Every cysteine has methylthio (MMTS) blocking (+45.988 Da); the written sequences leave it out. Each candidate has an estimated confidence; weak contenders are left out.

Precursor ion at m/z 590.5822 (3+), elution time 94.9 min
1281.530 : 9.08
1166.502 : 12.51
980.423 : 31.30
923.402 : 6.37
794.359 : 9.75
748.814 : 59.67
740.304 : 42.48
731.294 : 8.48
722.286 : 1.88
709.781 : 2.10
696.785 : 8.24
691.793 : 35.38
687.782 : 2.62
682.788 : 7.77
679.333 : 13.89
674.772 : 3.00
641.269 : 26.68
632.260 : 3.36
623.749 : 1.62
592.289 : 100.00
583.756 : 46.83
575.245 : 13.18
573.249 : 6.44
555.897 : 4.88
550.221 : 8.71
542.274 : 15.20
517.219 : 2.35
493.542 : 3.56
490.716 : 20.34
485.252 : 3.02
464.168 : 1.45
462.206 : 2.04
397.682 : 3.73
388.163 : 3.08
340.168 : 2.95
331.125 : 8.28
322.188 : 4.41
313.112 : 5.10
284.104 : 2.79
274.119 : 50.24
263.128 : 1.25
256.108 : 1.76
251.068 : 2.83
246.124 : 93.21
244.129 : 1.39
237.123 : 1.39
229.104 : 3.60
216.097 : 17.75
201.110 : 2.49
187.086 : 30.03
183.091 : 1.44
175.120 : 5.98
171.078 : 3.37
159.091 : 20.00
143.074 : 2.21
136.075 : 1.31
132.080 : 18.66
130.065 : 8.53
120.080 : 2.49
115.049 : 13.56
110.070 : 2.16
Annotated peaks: imm H = 110.070; imm F = 120.080; imm Y = 136.075; imm W = 159.091; y1 = 175.120; internal NT = 216.097; a2 = 246.124; b2-H2O = 256.108; y4-NH3++ = 263.128; b2 = 274.119; internal NTD-H2O = 313.112; y2 = 322.188; internal NTD = 331.125; y5++ = 340.168; b3 = 388.163; y6++ = 397.682; y7++ = 462.206; y3 = 485.252; y8++ = 490.716; y4 = 542.274; y9-NH3++ = 575.245; y9++ = 583.756; y10-H2O++ = 632.260; y10++ = 641.269; y5 = 679.333; y11-H2O++ = 682.788; y11++ = 691.793; y12-NH3++ = 740.304; y12++ = 748.814; y6 = 794.359; y7 = 923.402; y8 = 980.423; y9 = 1166.502; y10 = 1281.530
Candidates:
1. SWNTDWGEDHGYFR (almost certain)
Modified residues: none | Molecular formula: C80H100N22O25 | Calculated mass: 1768.7230 Da | Matched intensity: 70% | Bond coverage: 12 of 13 | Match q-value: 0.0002 | Source protein: Pept_C1 domain-containing protein (HPBE_LOCUS12102, A0A183FV18) | Position in protein: 126-139 | Species: Heligmosomoides polygyrus

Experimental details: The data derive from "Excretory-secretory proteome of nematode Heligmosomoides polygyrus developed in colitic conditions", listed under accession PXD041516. Material from Heligmosomoides polygyrus bakeri was analysed. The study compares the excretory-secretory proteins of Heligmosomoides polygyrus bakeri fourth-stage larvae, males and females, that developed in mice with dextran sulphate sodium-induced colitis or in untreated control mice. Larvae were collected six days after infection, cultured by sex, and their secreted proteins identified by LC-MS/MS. Sample details: material: excretory-secretory products; time: L4 stage (6 days post infection). Proteolysis: trypsin. The mass spectrometer was LTQ Orbitrap Elite.